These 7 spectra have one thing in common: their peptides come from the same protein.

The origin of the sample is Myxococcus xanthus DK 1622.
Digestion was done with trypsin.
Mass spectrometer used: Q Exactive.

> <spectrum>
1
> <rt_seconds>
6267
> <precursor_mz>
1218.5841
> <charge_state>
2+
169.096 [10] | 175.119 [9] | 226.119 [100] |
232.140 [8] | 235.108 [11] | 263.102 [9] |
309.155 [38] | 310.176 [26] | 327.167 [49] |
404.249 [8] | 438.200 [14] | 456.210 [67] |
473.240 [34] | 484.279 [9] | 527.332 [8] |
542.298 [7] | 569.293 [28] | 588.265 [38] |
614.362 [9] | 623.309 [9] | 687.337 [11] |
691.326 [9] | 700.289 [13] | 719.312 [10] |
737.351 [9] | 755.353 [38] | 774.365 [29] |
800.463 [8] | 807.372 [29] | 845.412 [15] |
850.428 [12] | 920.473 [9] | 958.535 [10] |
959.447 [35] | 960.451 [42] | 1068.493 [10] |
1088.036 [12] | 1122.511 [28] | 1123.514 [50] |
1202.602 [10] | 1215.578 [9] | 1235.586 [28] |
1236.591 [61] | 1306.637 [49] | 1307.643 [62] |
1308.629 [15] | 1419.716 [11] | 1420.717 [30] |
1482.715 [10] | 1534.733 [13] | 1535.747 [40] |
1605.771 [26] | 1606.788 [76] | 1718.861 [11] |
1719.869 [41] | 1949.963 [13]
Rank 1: DFPQTEIADLALYNASVDYYK 99%
Interpreted peaks: 456.210 -> y3-NH3, 1307.643 -> y11 iso1, 327.167 -> int(PQT), 1306.637 -> y11, 960.451 -> y8 iso1, 309.155 -> int(PQT-H2O), 588.265 -> y4, 959.447 -> y8, 473.240 -> y3, 774.365 -> y6, 569.293 -> int(PQTEI), 1235.586 -> y10, 1122.511 -> y9, 310.176 -> y2, 1605.771 -> y14, 845.412 -> y7, 700.289 -> b6-H2O, 1534.733 -> y13, 235.108 -> a2, 687.337 -> y5, 1419.716 -> y12, 1718.861 -> y15, 263.102 -> b2

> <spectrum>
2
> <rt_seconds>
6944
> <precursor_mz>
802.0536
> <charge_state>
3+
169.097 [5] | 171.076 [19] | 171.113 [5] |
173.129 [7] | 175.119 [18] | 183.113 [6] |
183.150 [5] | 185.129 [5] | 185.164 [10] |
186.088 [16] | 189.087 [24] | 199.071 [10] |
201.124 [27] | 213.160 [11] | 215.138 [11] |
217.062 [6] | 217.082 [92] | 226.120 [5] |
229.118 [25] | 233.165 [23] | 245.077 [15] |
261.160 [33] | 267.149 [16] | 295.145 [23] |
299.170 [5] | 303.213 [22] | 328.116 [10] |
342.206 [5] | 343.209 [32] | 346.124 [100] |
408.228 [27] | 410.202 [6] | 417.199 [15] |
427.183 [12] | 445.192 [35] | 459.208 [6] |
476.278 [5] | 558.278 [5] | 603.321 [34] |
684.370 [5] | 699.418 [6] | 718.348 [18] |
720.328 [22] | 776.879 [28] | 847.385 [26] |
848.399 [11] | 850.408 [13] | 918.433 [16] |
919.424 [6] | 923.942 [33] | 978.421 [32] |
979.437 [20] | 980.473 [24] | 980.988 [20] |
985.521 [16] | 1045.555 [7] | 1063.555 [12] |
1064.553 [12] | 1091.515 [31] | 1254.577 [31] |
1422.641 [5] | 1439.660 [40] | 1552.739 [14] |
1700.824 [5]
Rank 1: TDEVLFFLGQYLMEDGQDRK 99%
Interpreted peaks: 346.124 -> b3, 217.082 -> b2, 1439.660 -> y12, 445.192 -> b4, 603.321 -> y5, 923.942 -> y15++, 261.160 -> int(LF), 978.421 -> y8, 1254.577 -> y10, 1091.515 -> y9, 776.879 -> y13++, 201.124 -> int(EV-CO), 408.228 -> int(LFF), 847.385 -> y7, 229.118 -> int(EV), 189.087 -> a2, 295.145 -> int(FF), 233.165 -> int(LF-CO), 720.328 -> y12++, 303.213 -> y2, 718.348 -> y6, 186.088 -> int(GQ), 267.149 -> int(FF-CO), 245.077 -> int(DE), 417.199 -> a4, 1552.739 -> y13, 850.408 -> y14++, 427.183 -> b4-H2O, 213.160 -> int(VL), 328.116 -> b3-H2O, 199.071 -> b2-H2O, 185.164 -> int(VL-CO), 558.278 -> b5, 171.113 -> int(LG), 299.170 -> int(LGQ), 1422.641 -> y12-NH3

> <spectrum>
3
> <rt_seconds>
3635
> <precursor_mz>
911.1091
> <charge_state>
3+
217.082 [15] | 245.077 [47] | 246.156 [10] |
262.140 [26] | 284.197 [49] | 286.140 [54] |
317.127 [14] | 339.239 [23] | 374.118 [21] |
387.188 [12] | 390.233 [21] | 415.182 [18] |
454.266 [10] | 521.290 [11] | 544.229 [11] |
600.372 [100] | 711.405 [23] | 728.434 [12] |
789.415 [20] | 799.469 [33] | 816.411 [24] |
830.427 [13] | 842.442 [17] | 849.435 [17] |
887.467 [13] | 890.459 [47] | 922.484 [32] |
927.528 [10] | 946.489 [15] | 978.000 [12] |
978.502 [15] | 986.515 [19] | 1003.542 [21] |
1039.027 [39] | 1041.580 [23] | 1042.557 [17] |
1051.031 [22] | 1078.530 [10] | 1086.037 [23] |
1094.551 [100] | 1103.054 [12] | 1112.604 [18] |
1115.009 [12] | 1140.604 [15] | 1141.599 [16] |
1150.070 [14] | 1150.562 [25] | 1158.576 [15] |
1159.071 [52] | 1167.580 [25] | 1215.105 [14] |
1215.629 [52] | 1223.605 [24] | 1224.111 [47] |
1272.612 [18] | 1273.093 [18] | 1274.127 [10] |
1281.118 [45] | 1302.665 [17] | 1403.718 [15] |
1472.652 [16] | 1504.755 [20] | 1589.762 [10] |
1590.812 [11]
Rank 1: GLDEESEQALRDEFANQAQPLKDK 99%
Interpreted peaks: 600.372 -> y5, 1094.551 -> y19++, 286.140 -> b3, 1159.071 -> y20++, 245.077 -> int(DE), 1224.111 -> y21++ iso1, 1281.118 -> y22++, 799.469 -> y7, 922.484 -> y16++, 262.140 -> y2, 1150.562 -> y20-NH3++, 1223.605 -> y21++, 1086.037 -> y19-NH3++, 711.405 -> y6-NH3, 1041.580 -> y9, 339.239 -> int(PLK), 1051.031 -> y18++, 390.233 -> y3, 374.118 -> int(DEE), 986.515 -> y17++, 1112.604 -> y10, 415.182 -> b4, 1272.612 -> y22-NH3++, 1472.652 -> b13, 978.502 -> y17-NH3++ iso1, 217.082 -> int(ES), 1150.070 -> y20-H2O++, 830.427 -> y14++, 728.434 -> y6, 1115.009 -> b20++, 387.188 -> a4, 978.000 -> y17-NH3++, 544.229 -> b5, 521.290 -> y9++, 927.528 -> y8, 454.266 -> int(PLKD)
Likely interfering peptide: ALVLEQGQAHGATVVDHLTGEEVTVR, 3+, precursor 910.48. Ions: 284.197 -> b3, 789.415 -> y7, 890.459 -> y8, 1003.542 -> y9, 1140.604 -> y10

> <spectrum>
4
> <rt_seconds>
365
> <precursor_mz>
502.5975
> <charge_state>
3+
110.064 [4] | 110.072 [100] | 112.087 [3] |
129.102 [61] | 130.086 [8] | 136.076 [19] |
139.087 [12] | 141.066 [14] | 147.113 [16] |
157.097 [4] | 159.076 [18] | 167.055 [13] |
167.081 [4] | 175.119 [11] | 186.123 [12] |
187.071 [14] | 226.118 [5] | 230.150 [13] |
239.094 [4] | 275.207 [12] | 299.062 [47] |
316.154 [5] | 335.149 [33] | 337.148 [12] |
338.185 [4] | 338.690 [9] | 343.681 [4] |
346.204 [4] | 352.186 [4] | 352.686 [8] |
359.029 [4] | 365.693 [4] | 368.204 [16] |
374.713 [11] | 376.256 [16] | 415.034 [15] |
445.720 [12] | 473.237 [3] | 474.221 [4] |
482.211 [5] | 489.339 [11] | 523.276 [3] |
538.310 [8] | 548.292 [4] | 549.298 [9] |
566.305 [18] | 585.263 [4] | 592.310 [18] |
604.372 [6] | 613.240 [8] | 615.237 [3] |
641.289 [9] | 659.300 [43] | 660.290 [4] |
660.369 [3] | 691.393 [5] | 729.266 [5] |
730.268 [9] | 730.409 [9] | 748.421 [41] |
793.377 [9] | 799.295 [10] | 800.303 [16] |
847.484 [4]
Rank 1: GEGKSEAVGSDITKK 99%
Interpreted peaks: 129.102 -> y1-H2O, 659.300 -> b7, 748.421 -> y7, 159.076 -> a2, 376.256 -> y3, 147.113 -> y1, 187.071 -> b2, 275.207 -> y2, 489.339 -> y4, 374.713 -> y7++, 641.289 -> b7-H2O, 730.409 -> y7-H2O, 130.086 -> y1-NH3, 604.372 -> y5, 691.393 -> y6, 346.204 -> y6++, 847.484 -> y8, 660.369 -> y13++

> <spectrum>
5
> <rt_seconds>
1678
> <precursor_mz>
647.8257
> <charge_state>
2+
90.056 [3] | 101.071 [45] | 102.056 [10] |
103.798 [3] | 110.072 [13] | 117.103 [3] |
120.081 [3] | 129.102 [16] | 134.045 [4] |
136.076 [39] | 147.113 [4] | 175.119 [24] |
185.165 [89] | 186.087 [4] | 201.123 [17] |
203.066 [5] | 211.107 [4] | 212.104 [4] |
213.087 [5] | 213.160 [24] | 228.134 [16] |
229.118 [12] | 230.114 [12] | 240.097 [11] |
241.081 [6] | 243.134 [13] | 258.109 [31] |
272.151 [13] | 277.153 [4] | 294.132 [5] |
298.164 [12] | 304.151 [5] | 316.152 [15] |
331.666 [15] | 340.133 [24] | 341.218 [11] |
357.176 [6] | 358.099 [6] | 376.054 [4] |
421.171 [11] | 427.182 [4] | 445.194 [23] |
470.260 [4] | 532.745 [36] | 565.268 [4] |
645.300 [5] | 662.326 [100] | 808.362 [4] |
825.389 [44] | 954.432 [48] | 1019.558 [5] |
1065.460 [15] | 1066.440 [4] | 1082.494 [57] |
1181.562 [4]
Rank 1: IVQEYPNFER 99%
Interpreted peaks: 662.326 -> y5, 185.165 -> a2, 1082.494 -> y8, 954.432 -> y7, 101.071 -> imm. Q, 825.389 -> y6, 136.076 -> imm. Y, 532.745 -> y8-H2O++, 258.109 -> int(QE), 175.119 -> y1, 213.160 -> b2, 228.134 -> int(VQ), 331.666 -> y5++, 1065.460 -> y8-NH3, 230.114 -> int(QE-CO), 341.218 -> b3, 240.097 -> int(QE-H2O), 421.171 -> int(QEY), 102.056 -> imm. E, 357.176 -> int(VQE), 645.300 -> y5-NH3, 565.268 -> y4, 1181.562 -> y9, 212.104 -> int(PN), 470.260 -> b4, 808.362 -> y6-NH3, 120.081 -> imm. F

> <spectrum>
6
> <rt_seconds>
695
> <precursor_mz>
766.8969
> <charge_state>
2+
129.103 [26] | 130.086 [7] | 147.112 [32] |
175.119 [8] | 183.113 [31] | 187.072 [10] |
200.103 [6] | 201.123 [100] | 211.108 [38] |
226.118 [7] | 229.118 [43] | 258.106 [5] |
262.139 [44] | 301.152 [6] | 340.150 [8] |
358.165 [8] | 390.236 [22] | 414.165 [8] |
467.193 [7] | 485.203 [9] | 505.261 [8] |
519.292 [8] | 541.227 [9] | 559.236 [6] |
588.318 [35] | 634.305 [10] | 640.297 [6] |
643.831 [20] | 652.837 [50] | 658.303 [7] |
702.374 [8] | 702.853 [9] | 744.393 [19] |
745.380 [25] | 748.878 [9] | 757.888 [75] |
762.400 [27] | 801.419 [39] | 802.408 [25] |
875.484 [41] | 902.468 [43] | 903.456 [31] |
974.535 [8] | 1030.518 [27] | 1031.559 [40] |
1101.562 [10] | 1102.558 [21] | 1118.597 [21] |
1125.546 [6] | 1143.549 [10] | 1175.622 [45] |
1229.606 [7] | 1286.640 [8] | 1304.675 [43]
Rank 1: EVEGSGVIKEDKDK 99%
Interpreted peaks: 201.123 -> a2, 757.888 -> precursor-H2O++, 652.837 -> y12++, 1175.622 -> y11, 262.139 -> y2, 229.118 -> b2, 1304.675 -> y12, 875.484 -> y7, 1031.559 -> y9, 211.108 -> b2-H2O, 588.318 -> y11++, 147.112 -> y1, 762.400 -> y6, 129.103 -> y1-H2O, 745.380 -> y6-NH3, 390.236 -> y3, 1118.597 -> y10, 643.831 -> y12-H2O++, 744.393 -> y6-H2O, 634.305 -> y5, 1143.549 -> b11, 187.072 -> int(EG), 1101.562 -> y10-NH3, 541.227 -> b6-H2O, 358.165 -> b3, 505.261 -> y4, 702.374 -> y13++, 340.150 -> b3-H2O, 1286.640 -> y12-H2O, 130.086 -> y1-NH3, 658.303 -> b7, 1125.546 -> b11-H2O, 301.152 -> int(GSGV), 559.236 -> b6, 640.297 -> b7-H2O

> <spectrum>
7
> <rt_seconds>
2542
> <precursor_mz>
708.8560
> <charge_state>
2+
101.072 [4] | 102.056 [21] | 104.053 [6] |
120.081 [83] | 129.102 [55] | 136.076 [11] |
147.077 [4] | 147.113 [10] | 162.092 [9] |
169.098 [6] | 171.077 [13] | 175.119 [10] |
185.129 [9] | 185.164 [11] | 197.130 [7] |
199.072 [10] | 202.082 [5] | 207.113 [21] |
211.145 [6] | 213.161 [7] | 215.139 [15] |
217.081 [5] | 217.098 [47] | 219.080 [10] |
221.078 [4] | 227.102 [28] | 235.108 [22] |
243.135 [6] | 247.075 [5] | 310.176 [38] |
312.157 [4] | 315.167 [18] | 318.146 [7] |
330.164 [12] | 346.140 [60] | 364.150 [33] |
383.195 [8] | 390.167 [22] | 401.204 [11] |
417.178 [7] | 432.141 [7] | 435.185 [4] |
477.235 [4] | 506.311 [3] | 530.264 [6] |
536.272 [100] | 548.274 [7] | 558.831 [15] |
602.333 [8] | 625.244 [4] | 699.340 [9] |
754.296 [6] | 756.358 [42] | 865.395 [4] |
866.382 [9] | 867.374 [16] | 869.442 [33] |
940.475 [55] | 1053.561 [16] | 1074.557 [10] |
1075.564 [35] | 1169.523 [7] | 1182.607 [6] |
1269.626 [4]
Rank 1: FSEIALGYPEYK 99%
Interpreted peaks: 536.272 -> y4, 120.081 -> imm. F, 346.140 -> b3-H2O, 940.475 -> y8, 129.102 -> y1-H2O, 217.098 -> b2-H2O, 756.358 -> y6, 310.176 -> y2, 869.442 -> y7, 364.150 -> b3, 227.102 -> int(PE), 390.167 -> int(YPE), 235.108 -> b2, 102.056 -> imm. E, 207.113 -> a2, 1053.561 -> y9, 215.139 -> int(EI-CO), 330.164 -> int(SEI), 401.204 -> int(SEIA), 136.076 -> imm. Y, 147.113 -> y1, 199.072 -> int(SE-H2O), 699.340 -> y5, 185.129 -> int(IA), 318.146 -> int(GYP), 548.274 -> b5, 1182.607 -> y10, 530.264 -> b5-H2O, 243.135 -> int(EI), 217.081 -> int(SE), 1269.626 -> y11, 312.157 -> int(SEI-H2O), 477.235 -> b4

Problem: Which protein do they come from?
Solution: Tetratricopeptide repeat protein (MXAN_4870, Q1D2U5).

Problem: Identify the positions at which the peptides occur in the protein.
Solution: IVQEYPNFER (191-200), TDEVLFFLGQYLMEDGQDRK (201-220), EVEGSGVIKEDKDK (436-449), GEGKSEAVGSDITKK (579-593), FSEIALGYPEYK (644-655), DFPQTEIADLALYNASVDYYK (739-759), GLDEESEQALRDEFANQAQPLKDK (1065-1088).

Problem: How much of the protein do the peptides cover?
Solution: 10% coverage, from 116 of 1218 residues.